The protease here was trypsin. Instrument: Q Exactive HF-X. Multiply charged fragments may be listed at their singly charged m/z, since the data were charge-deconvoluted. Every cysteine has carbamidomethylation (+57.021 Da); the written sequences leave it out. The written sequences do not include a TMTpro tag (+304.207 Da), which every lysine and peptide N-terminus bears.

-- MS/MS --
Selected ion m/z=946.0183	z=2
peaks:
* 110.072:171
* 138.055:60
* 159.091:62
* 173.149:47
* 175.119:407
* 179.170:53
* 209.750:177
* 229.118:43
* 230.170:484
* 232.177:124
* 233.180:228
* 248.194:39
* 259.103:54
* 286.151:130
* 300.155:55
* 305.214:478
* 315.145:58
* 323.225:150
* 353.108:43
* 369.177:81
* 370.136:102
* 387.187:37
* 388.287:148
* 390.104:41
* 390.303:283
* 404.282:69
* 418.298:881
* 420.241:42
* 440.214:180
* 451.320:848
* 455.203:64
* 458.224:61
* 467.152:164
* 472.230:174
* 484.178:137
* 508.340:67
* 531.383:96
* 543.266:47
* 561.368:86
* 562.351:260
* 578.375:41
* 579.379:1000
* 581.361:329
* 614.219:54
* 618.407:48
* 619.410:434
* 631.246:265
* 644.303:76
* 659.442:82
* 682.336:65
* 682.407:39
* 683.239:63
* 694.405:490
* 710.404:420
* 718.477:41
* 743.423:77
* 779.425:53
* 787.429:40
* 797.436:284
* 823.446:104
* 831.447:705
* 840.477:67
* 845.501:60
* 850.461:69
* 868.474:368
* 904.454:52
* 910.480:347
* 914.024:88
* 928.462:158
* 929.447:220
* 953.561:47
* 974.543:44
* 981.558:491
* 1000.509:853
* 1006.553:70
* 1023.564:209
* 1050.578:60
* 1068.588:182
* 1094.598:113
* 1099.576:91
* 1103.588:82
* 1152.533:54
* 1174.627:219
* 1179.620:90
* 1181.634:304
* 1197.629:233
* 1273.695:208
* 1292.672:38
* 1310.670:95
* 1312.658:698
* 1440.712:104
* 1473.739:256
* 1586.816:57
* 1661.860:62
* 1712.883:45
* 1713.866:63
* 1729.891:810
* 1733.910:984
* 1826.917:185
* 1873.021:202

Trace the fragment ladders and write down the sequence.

Precursor: m/z 946.0183; charge: 2+; neutral mass: 1890.022 Da.

Take water plus a proton (19.018) as the start and read the y series from the C-terminus:
y1 451.320: +432.302 = K(+304.21)
y2 579.379: +128.059 = Q
y3 694.405: +115.026 = possibly D
y4 823.446: +129.041 = E
y5 910.480: +87.034 = S
y6 1023.564: +113.084 = L/I
y7 1094.598: +71.034 = A
y8 1181.634: +87.036 = S
y9 1310.670: +129.036 = E
y10 1473.739: +163.069 = Y
MH+ minus the last y ion: 417.29 = L/I with the terminal +304.21

The b series is read from the N-terminus and starts from a proton (1.007):
b1 418.298: +417.291 = L/I with the terminal +304.21
b2 581.361: +163.063 = Y
b3 710.404: +129.043 = E
b4 797.436: +87.032 = S
b5 868.474: +71.038 = A
b6 981.558: +113.084 = L/I
b7 1068.588: +87.030 = S
b8 1197.629: +129.041 = E
b9 1312.658: +115.029 = possibly D
b10 1440.712: +128.054 = Q
Difference between MH+ less water and the last b ion: 432.31 = K(+304.21)

Partial sequence: LYESALSE[115.029 Da]QK. Mass does not tell L from I, so L stands for either.

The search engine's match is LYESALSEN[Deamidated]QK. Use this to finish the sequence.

N[Deamidated] weighs 115.027, for the gap of 115.029.
Total: 1890.023 Da calculated, 1890.022 Da from the precursor.

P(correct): 99%
Marked peaks:
ion	m/z
intact tag	305.214
a1	390.303
b1	418.298
y1	451.320
y2-H2O	561.368
y2-NH3	562.351
y2	579.379
b2	581.361
a3	682.407
y3	694.405
b3	710.404
b4-H2O	779.425
b4	797.436
y4	823.446
a5	840.477
b5-H2O	850.461
b5	868.474
y5	910.480
a6	953.561
b6	981.558
y6	1023.564
b7-H2O	1050.578
b7	1068.588
y7	1094.598
b8-H2O	1179.620
y8	1181.634
b8	1197.629
y9-H2O	1292.672
y9	1310.670
b9	1312.658
b10	1440.712
y10	1473.739